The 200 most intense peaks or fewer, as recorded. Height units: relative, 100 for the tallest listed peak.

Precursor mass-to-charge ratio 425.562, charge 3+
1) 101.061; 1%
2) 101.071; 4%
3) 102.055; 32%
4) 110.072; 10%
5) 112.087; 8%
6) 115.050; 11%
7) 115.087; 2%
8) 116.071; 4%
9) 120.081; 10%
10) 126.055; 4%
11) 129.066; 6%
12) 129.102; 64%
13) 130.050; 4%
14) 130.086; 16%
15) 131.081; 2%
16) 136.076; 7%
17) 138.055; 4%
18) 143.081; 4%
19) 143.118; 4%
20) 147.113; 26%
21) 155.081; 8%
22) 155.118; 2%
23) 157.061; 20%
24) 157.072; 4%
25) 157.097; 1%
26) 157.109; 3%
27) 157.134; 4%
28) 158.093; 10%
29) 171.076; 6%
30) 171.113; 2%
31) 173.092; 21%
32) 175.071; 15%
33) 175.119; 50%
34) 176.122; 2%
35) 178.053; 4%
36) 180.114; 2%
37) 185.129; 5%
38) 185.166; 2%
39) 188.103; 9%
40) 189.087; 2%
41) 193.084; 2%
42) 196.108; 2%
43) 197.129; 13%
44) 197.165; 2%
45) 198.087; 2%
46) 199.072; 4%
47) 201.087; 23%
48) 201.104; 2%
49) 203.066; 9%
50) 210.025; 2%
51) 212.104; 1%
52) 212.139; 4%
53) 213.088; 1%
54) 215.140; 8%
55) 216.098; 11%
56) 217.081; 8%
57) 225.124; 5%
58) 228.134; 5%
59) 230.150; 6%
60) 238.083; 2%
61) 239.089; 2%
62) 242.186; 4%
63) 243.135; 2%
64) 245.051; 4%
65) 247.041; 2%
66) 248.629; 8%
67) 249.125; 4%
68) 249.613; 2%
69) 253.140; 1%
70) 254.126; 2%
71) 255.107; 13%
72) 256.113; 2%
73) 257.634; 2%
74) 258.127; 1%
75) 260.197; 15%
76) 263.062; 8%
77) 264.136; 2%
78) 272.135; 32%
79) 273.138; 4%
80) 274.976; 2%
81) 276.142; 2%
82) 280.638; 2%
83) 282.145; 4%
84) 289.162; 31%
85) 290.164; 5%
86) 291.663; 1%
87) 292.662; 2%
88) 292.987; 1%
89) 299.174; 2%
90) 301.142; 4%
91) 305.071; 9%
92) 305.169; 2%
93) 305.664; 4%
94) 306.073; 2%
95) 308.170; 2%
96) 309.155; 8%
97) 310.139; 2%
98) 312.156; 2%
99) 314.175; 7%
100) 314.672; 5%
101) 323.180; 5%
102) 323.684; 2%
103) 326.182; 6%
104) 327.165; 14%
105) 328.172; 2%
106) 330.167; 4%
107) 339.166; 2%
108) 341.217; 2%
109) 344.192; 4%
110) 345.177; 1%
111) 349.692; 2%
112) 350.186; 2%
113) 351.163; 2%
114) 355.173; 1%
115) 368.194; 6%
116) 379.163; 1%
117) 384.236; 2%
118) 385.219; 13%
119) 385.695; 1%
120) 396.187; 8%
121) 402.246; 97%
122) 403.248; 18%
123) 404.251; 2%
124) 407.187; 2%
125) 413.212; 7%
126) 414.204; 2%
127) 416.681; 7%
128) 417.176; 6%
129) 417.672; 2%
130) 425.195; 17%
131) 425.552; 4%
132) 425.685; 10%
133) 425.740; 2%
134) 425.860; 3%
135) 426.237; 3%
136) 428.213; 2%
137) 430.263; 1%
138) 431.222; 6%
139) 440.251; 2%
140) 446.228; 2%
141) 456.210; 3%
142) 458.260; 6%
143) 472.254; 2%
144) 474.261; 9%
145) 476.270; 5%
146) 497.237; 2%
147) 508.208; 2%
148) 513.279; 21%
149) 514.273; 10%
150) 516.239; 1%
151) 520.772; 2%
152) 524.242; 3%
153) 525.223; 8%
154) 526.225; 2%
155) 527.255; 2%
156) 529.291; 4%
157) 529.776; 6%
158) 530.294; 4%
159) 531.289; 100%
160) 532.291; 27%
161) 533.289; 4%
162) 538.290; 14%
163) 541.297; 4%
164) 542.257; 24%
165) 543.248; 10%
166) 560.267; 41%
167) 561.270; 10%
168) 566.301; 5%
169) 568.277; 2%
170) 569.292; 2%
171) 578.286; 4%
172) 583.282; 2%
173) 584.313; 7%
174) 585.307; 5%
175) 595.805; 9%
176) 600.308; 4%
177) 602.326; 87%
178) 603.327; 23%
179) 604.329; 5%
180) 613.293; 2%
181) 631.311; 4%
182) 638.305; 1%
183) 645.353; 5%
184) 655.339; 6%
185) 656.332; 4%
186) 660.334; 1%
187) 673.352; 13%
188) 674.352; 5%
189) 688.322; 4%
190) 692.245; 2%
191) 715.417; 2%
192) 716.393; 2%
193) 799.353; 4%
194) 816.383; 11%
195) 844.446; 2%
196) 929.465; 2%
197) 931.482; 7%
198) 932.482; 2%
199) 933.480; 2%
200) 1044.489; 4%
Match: NTKSEIAELNR
Reliability: very high
Other candidates: none close
Mods: none
Elemental formula: C52H91N17O20
Calculated monoisotopic mass: 1273.6626 Da
Intensity explained: 57%
Backbone bonds with an ion: 9 of 10
Protein match: Keratin, type II cytoskeletal 4 (KRT4, P19013)
Protein's organism: Homo sapiens
Measured neutral mass: 1273.664 Da
Fragment ions:
- 175.119: y1
- 289.162: y2
- 402.246: y3
- 531.289: y4
- 602.326: y5
- 844.446: y7
- 931.482: y8
- 216.098: b2
- 344.192: b3
- 431.222: b4
- 560.267: b5
- 280.638: b5 2+
- 673.352: b6
- 157.109: y1-H2O
- 158.093: y1-NH3
- 272.135: y2-NH3
- 384.236: y3-H2O
- 385.219: y3-NH3
- 513.279: y4-H2O
- 257.634: y4-NH3 2+
- 584.313: y5-H2O
- 292.662: y5-H2O 2+
- 349.692: y6-NH3 2+
- 198.087: b2-H2O
- 199.072: b2-NH3
- 326.182: b3-H2O
- 327.165: b3-NH3
- 413.212: b4-H2O
- 542.257: b5-H2O
- 655.339: b6-H2O
- 428.213: b8-H2O 2+
- 188.103: a2
- 645.353: a6
- 157.134: internal IA-CO
- 173.092: internal AE-CO
- 185.129: internal IA
- 189.087: internal SE-CO
- 201.087: internal AE
- 212.139: internal TK-H2O
- 215.140: internal EI-CO
- 217.081: internal SE
- 225.124: internal EI-H2O
- 228.134: internal LN
- 230.150: internal TK
- 243.135: internal EI
- 312.156: internal SEI-H2O
- 330.167: internal SEI
- 345.177: internal KSE
- 446.228: internal TKSE
- 458.260: internal KSEI
- 102.055: imm(E)
- 112.087: imm(R-NH3)
- 176.122: y1 13C
- 273.138: y2-NH3 13C
- 290.164: y2 13C
- 328.172: b3-NH3 13C
- 403.248: y3 13C
- 404.251: y3 13C2
- 532.291: y4 13C
- 533.289: y4 13C2
- 561.270: b5 13C
- 603.327: y5 13C
- 604.329: y5 13C2
- 674.352: b6 13C
- 932.482: y8 13C
- 933.480: y8 13C2

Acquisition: Sample: Homo sapiens. Experimental condition: material: platelets; extract: detergent resistant membranes; treatment: resting; method: LC-MS/MS, Q Exactive. The protease here was trypsin. Note that fragmentation was by HCD.